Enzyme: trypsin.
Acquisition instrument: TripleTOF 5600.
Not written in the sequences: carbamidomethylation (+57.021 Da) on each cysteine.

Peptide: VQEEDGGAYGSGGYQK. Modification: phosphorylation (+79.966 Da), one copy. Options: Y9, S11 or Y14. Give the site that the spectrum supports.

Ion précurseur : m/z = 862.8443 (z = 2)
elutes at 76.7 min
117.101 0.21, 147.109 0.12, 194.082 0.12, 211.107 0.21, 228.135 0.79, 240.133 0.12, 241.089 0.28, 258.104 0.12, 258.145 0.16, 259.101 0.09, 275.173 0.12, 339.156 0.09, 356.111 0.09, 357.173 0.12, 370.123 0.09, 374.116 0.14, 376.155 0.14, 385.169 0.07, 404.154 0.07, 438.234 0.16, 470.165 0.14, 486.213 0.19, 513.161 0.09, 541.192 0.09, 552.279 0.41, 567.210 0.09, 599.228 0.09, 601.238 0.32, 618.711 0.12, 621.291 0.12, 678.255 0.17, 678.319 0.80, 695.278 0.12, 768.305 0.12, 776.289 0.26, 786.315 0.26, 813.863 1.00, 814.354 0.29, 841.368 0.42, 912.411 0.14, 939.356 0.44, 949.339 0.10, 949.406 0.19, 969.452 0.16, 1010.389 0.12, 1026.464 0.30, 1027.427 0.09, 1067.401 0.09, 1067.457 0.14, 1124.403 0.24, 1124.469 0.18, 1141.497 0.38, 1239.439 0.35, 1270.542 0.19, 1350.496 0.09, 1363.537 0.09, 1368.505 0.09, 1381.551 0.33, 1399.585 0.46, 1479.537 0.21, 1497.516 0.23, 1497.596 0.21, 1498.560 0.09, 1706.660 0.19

The site is S11, and the peptide is written VQEEDGGAYGS[Phospho]GGYQK. A fit to y(7) at 776.289 and b(9) at 949.406 is obtained with S11 and not with Y9. Judged by y(3) at 438.234 and y(5) at 552.279, the fit is to S11 and not to Y14.

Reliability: high, 99%
Peak assignments:
| m/z | ion |
|---|---|
| 813.863 | p-H3PO4++ |
| 678.319 | y(7)-H3PO4 |
| 228.135 | b(2) |
| 1399.585 | y(14)-H3PO4 |
| 939.356 | y(8) |
| 841.368 | y(8)-H3PO4 |
| 552.279 | y(5) |
| 1141.497 | y(12)-H3PO4 |
| 1239.439 | y(12) |
| 601.238 | b(5) |
| 1026.464 | y(11)-H3PO4 |
| 776.289 | y(7) |
| 786.315 | b(8) |
| 1497.516 | y(14) |
| 1479.537 | y(14)-H2O |
| 211.107 | b(2)-NH3 |
| 486.213 | b(4) |
| 949.406 | b(9) |
| 1270.542 | y(13)-H3PO4 |
| 258.145 | y(2)-NH3 |
| 438.234 | y(3) |
| 969.452 | y(10)-H3PO4 |
| 912.411 | y(9)-H3PO4 |
| 374.116 | int. EED |
| 1010.389 | y(9) |
| 147.109 | y(1) |
| 275.173 | y(2) |
| 357.173 | b(3) |
| 621.291 | y(6)-H3PO4 |
| 768.305 | b(8)-H2O |
| 1067.401 | y(10) |
| 1350.496 | y(13)-H2O |
| 1368.505 | y(13) |